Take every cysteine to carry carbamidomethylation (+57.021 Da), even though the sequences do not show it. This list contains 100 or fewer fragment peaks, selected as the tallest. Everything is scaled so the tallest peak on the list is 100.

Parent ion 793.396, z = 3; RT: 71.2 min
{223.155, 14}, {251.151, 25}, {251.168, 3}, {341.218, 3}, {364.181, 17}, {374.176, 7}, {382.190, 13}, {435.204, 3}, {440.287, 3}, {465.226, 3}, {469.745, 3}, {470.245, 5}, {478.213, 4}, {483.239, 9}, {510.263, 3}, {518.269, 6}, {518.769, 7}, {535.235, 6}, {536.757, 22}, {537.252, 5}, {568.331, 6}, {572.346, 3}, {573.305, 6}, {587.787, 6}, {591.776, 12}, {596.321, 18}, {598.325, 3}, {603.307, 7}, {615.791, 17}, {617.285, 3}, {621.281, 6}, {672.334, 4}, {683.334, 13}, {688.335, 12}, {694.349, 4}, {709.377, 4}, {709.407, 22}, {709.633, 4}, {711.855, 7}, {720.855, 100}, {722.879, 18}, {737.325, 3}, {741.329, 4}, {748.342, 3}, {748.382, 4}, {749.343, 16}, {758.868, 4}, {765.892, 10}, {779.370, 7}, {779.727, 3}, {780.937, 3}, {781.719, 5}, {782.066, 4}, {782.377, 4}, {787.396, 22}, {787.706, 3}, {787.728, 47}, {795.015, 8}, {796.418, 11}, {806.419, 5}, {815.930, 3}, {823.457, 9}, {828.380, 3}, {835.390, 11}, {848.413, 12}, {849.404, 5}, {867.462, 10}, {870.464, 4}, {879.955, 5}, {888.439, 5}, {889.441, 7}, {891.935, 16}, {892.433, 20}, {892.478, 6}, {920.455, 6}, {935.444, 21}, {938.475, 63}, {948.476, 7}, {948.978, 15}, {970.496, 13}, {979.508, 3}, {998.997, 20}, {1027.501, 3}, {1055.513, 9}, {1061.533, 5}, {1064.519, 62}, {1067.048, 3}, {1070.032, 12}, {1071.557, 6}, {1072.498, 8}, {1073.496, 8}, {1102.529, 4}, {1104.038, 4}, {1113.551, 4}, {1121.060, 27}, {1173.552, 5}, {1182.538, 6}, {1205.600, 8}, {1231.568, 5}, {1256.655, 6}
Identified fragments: 435.204 y(3) +MER, 621.281 y(4) +W, 749.343 y(5) +Q, 848.413 y(6) +V, 935.444 y(7) +S, 1072.498 y(8) +H, 536.757 y(8)++, 1173.552 y(9) +T, 615.791 y(10)++ +G, 672.334 y(11)++ +L, 720.855 y(12)++ +P, 835.390 y(14)++ +ND, 891.935 y(15)++ +I, 948.476 y(16)++ +L, 998.997 y(17)++ +T, 1064.519 y(18)++ +M, 1121.060 y(19)++ +L, 251.151 b(2) +HL, 382.190 b(3) +M, 483.239 b(4) +T, 596.321 b(5) +L, 709.407 b(6) +I, 823.457 b(7) +N, 938.475 b(8) +D, 469.745 b(8)++, 518.269 b(9)++ +P, 765.892 b(14)++, 1102.529 b(19)++, 711.855 y(12)-H2O++, 1055.513 y(18)-H2O++, 364.181 b(3)-H2O, 465.226 b(4)-H2O, 806.419 b(7)-NH3, 920.455 b(8)-H2O, 870.464 b(16)-H2O++, 223.155 a(2), 568.331 a(5), 787.396 prec-H2O+++, 787.728 prec-NH3+++, 341.218 int. LIN, 518.769 b(9)++ M+1, 892.433 y(15)++ M+1, 1073.496 y(8) M+1
Peptide call: HLMTLINDPLGTHSVQWMER
Assignment confidence: confident, 99%
Mods: none | Theoretical neutral mass: 2377.1671 Da | Share of listed intensity explained: 68% | Measured neutral mass: 2377.166 Da | Residues whose order the peaks leave open: M18-E19

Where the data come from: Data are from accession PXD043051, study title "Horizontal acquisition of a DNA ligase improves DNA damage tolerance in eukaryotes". Taxon: Adineta vaga. Proteolytic enzyme: trypsin. Data acquired on timsTOF Pro.